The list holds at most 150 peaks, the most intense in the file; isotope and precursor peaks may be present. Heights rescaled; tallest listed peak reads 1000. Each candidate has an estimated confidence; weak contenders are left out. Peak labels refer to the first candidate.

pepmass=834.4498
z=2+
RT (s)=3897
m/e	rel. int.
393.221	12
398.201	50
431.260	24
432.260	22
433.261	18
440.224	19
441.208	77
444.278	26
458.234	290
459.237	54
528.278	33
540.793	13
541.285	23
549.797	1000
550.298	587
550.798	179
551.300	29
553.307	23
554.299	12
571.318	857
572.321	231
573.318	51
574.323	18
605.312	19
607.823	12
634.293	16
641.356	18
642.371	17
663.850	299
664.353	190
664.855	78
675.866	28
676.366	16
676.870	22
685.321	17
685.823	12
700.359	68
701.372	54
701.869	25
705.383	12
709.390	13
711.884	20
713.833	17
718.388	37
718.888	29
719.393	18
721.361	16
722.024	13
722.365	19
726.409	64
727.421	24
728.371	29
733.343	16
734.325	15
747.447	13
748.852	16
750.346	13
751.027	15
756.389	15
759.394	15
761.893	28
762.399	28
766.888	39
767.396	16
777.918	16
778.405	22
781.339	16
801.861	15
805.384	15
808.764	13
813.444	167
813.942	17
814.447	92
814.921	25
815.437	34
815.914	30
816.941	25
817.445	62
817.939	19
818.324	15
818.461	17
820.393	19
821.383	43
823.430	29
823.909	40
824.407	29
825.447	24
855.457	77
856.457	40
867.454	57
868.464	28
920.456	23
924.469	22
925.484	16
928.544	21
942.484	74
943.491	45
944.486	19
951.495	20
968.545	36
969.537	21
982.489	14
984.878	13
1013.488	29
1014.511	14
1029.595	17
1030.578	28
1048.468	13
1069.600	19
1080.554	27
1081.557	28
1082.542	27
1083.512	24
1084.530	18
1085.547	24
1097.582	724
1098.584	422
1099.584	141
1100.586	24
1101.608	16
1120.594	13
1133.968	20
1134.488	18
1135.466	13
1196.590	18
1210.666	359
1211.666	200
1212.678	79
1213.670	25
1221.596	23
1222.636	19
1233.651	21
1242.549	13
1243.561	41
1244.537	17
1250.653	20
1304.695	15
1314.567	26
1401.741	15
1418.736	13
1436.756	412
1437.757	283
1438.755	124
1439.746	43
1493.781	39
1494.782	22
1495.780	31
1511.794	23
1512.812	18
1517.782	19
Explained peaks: 458.23 (y4); 571.32 (y5 +I); 700.36 (y6 +E); 813.44 (y7 +I); 942.48 (y8 +E); 549.80 (y9++ +R); 663.85 (y11++ +LD); 728.37 (y12++ +E); 726.41 (b6); 855.46 (b7 +E); 968.55 (b8 +I); 1097.58 (b9 +E); 1210.67 (b10 +I); 1436.76 (b12 +PE); 1493.78 (b13 +G); 440.22 (y4-H2O); 441.21 (y4-NH3); 553.31 (y5-H2O); 554.30 (y5-NH3); 924.47 (y8-H2O); 1081.56 (y9-NH3); 540.79 (y9-H2O++); 541.29 (y9-NH3++); 1196.59 (y10-NH3); 709.39 (b6-NH3); 1080.55 (b9-NH3); 1418.74 (b12-H2O); 825.45 (prec-H2O++); 528.28 (internal-REIE); 459.24 (y4 isotope); 550.30 (y9++ isotope); 550.80 (y9++ 2nd isotope); 551.30 (y9++ 3rd isotope); 572.32 (y5 isotope); 664.35 (y11++ isotope); 664.86 (y11++ 2nd isotope); 814.45 (y7 isotope); 856.46 (b7 isotope); 943.49 (y8 isotope); 944.49 (y8 2nd isotope); 1098.58 (b9 isotope); 1099.58 (b9 2nd isotope); 1100.59 (b9 3rd isotope); 1211.67 (b10 isotope); 1212.68 (b10 2nd isotope); 1437.76 (b12 isotope); 1438.76 (b12 2nd isotope); 1439.75 (b12 3rd isotope); 1494.78 (b13 isotope); 1495.78 (b13 2nd isotope)
Match: IVELDREIEIPEGR (confidence 0.99)
Modified residues: none
Theoretical neutral mass: 1666.8890 Da
Bond coverage: 10 of 13
Precursor neutral mass: 1666.885 Da

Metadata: Digestion of the proteins employed trypsin. The spectra come from LTQ Orbitrap Velos, and fragmentation was by CID.